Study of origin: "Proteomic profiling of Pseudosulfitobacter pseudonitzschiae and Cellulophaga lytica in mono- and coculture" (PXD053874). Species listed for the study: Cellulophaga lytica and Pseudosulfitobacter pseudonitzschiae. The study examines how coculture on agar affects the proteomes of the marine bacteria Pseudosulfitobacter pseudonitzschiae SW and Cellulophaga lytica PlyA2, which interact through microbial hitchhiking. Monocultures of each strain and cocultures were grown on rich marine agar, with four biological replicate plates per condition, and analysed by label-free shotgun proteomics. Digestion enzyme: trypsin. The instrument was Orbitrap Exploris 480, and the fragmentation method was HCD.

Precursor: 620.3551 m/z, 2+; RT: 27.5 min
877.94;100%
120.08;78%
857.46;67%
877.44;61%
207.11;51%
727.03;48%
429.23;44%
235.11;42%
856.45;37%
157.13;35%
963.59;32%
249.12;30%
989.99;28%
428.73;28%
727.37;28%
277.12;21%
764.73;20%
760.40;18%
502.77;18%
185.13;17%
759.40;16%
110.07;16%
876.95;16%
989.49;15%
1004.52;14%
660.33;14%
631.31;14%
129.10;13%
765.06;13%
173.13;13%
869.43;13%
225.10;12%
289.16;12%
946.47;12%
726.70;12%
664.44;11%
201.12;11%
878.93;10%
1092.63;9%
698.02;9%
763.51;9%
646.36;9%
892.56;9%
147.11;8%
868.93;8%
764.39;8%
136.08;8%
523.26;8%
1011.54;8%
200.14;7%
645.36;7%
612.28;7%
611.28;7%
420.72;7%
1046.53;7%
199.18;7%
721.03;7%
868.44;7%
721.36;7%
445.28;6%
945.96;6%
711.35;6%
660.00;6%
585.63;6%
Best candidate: FEAEVYILKK
Confidence: 99%
Theoretical neutral mass: 1238.6911 Da | Mass error: +3.7 ppm | Cleavages seen: 6 of 9 | Species: Cellulophaga lytica | Neutral mass: 1238.696 Da | Stretches of unproven order: Y6-K9
Fragment ions:
120.08  immonium F
963.59  y_8
249.12  a_2
277.12  b_2
129.10  y_1-18
664.44  y_5
1092.63  y_9
763.51  y_6
892.56  y_7
147.11  y_1
136.08  immonium Y
Probably co-isolated: SFFPNAEAQVK, charge 2, m/z 619.31; its peaks: b_2 235.11, y_4 445.28, y_6 645.36, y_7 759.40, y_8 856.45